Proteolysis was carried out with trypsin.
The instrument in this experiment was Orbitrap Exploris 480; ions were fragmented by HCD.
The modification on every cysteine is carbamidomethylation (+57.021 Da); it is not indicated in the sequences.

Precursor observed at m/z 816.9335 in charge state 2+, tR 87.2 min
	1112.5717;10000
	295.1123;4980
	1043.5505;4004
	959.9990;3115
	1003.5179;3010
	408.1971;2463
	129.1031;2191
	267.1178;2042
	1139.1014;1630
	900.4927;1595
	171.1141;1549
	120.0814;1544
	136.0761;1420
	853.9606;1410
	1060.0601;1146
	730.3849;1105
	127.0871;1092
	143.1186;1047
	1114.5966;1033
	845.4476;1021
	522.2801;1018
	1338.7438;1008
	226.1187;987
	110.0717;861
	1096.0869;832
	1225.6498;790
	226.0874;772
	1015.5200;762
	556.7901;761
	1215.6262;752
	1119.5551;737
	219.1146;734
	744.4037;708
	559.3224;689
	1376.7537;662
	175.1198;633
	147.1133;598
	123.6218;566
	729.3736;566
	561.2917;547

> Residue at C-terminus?
Arginine [R].

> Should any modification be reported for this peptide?
No, none.

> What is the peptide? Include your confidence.
YMLLPDAVNLEQAR
Chance of being right: 99%

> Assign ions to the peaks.
1112.5717 is y10, 295.1123 is b2, 408.1971 is b3, 267.1178 is a2, 900.4927 is y8, 171.1141 is int. AV, 136.0761 is immonium Y, 730.3849 is y6, 143.1186 is int. AV-CO, 1338.7438 is y12, 1225.6498 is y11, 1015.5200 is y9, 556.7901 is y10^2+, 175.1198 is y1

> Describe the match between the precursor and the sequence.
+11.2 ppm, based on a calculated m/z of 816.9243.

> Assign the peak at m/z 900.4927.
It is y8 at m/z 900.4927: the last 8 residues (AVNLEQAR), charge 1+.